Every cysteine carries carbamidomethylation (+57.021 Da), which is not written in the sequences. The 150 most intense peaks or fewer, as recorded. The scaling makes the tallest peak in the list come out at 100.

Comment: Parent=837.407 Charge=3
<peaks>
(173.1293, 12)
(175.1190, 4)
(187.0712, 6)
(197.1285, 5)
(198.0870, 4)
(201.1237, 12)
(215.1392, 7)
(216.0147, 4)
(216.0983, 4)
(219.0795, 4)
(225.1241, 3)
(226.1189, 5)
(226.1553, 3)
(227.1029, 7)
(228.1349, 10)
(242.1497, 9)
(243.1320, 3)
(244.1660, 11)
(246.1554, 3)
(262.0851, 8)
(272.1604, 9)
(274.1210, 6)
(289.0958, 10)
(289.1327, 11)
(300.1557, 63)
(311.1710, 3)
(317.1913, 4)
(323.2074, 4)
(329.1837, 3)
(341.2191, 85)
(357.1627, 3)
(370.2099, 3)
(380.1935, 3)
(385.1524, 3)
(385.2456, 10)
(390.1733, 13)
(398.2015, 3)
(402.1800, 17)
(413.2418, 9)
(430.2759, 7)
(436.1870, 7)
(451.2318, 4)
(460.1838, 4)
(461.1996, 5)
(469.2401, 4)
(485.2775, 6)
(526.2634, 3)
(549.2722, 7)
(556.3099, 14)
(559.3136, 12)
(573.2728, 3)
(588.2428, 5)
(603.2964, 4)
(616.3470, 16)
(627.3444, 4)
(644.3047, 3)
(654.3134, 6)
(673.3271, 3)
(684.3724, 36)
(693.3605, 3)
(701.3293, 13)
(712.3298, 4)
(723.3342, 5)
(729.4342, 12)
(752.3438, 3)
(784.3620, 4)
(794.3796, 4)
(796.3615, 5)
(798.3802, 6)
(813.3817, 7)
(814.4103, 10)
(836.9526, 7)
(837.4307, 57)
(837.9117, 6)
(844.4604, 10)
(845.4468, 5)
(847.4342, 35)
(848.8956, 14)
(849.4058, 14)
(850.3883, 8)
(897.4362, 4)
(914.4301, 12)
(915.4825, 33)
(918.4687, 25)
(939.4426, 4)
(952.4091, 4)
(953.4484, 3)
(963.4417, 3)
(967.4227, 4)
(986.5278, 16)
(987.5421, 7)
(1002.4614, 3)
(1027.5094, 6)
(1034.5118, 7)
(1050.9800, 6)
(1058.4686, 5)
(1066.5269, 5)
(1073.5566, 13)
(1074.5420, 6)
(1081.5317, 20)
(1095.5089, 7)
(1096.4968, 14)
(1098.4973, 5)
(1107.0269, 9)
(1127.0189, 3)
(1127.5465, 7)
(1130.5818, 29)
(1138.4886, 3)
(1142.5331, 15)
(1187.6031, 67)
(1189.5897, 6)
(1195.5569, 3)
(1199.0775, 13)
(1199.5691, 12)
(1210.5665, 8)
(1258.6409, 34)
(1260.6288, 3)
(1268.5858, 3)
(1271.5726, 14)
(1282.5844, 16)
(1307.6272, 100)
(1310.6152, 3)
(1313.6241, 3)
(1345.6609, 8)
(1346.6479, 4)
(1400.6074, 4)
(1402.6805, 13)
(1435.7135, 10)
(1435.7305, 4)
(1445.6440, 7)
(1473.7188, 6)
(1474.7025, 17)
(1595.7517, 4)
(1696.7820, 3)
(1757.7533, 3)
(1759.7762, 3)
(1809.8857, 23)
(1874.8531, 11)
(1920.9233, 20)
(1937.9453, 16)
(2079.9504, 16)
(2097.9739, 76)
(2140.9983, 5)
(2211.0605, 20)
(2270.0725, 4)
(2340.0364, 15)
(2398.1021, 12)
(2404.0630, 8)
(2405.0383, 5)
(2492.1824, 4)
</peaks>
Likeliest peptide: IGEICQLTCKPEYAYGAAGSPPK
Assignment confidence: 0.99
Next best: none
Chemical formula: C110H172N28O35S2; Theoretical neutral mass: 2509.1981 Da; Explained intensity: 47%; Backbone bonds with an ion: 18 of 22; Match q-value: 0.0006; Protein: peptidylprolyl isomerase (fkbp4, F8W2D1); Protein positions: 94-116; Protein's organism: Danio rerio
Marked peaks: y13 = 1307.63 | y3 = 341.22 | y19 = 2097.97 | b3 = 300.16 | y8 = 684.37 | y9 = 847.43 | y10 = 918.47 | y17 = 1809.89 | y18-NH3 = 1920.92 | y11 = 1081.53 | y20 = 2211.06 | int(ICQ) = 402.18 | y18 = 1937.95 | y19-H2O = 2079.95 | y6 = 556.31 | b6 = 701.33 | int(CK) = 289.13 | y2 = 244.17 | a4 = 385.25 | b7 = 814.41 | y14 = 1435.71 | int(CQ) = 289.10 | a3 = 272.16 | int(QL) = 242.15 | b4 = 413.24 | int(TC) = 262.09 | y12 = 1210.57 | int(LT) = 215.14 | int(PE) = 227.10 | y5 = 485.28 | y15++ = 798.38 | int(GE) = 187.07 | y13++ = 654.31 | int(IC) = 274.12 | b9-NH3 = 1058.47 | int(LT-H2O) = 197.13 | y7 = 627.34 | y15 = 1595.75 | int(AGS) = 216.10 | int(GEIC) = 460.18 | y3-H2O = 323.21 | int(AGS-H2O) = 198.09 | b5 = 573.27 | int(EI) = 243.13 | int(EI-H2O) = 225.12 | y2-H2O = 226.16

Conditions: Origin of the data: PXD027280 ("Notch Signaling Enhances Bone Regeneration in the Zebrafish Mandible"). Sample origin: Danio rerio. Recorded for this sample: material: regenerating mandible tissue. The protease used was trypsin. Recorded on Q Exactive HF. The software merged each recognised isotope cluster into one peak at charge 1.